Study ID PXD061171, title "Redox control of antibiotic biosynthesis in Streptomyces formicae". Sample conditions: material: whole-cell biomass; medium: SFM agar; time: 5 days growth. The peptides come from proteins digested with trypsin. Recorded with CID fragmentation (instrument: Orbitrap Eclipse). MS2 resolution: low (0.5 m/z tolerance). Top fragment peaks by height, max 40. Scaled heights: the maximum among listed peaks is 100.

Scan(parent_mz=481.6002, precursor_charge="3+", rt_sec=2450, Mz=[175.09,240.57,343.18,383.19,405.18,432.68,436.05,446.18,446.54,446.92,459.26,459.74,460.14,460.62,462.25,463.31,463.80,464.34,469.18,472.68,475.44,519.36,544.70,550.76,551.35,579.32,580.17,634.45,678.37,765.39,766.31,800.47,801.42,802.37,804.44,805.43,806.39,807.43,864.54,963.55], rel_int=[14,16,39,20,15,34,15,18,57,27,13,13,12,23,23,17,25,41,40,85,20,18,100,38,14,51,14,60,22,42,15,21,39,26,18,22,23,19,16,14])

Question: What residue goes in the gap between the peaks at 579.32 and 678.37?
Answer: Delta = 99.05; match: valine (V) (residue mass 99.07).

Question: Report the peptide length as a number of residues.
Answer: Number of residues: 12.

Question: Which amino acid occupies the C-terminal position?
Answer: That is arginine (R).

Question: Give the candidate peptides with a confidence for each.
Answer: [TMTpro]-GGGSAMVVHPAR
Match confidence: 0.99

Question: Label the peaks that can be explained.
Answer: 175.09 y1, 343.18 y3, 240.57 y4 2+, 579.32 y5, 678.37 y6, 405.18 y7 2+, 634.45 b5, 765.39 b6, 383.19 b6 2+, 864.54 b7, 432.68 b7 2+, 963.55 b8, 550.76 b9 2+, 462.25 y4-H2O, 580.17 y5 M+1, 766.31 b6 M+1